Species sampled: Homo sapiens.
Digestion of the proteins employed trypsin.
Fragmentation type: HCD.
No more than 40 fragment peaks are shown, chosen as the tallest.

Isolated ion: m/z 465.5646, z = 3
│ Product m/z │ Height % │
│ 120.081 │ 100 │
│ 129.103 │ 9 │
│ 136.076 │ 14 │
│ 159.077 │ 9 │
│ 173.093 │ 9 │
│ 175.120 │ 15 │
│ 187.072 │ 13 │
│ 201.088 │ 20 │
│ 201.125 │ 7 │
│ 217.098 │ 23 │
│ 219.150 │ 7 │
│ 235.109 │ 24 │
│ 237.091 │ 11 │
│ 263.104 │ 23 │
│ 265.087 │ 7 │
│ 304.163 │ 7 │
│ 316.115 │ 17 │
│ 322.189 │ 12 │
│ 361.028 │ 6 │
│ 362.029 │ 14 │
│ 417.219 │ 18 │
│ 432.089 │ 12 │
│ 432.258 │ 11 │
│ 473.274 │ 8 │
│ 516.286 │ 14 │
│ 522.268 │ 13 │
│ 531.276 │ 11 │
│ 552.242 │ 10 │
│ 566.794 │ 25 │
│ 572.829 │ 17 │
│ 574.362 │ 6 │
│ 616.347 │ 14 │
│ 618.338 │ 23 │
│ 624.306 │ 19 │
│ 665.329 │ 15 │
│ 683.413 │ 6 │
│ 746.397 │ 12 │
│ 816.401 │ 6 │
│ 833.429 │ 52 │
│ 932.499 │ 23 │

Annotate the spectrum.
| m/z | ion |
|---|---|
| 175.120 | y1 +R |
| 304.163 | y2 +E |
| 432.258 | y3 +K |
| 618.338 | y4 +W |
| 746.397 | y5 +Q |
| 833.429 | y6 +S |
| 417.219 | y6++ |
| 932.499 | y7 +V |
| 531.276 | y8++ +E |
| 566.794 | y9++ +A |
| 624.306 | y10++ +D |
| 263.104 | b2 +FD |
| 816.401 | y6-NH3 |
| 522.268 | y8-H2O++ |
| 235.109 | a2 |
| 159.077 | int DA-CO |
| 173.093 | int AE-CO |
| 187.072 | int DA |
| 201.088 | int AE |
| 316.115 | int DAE |
| 120.081 | imm(F) |

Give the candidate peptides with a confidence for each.
FDAEVSQWKER (99%)

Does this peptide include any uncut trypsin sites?
Cleavage was missed after K9, for a total of 1.

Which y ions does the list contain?
y1, y2, y3, y4, y5, y6, y7, y8, y9 and y10.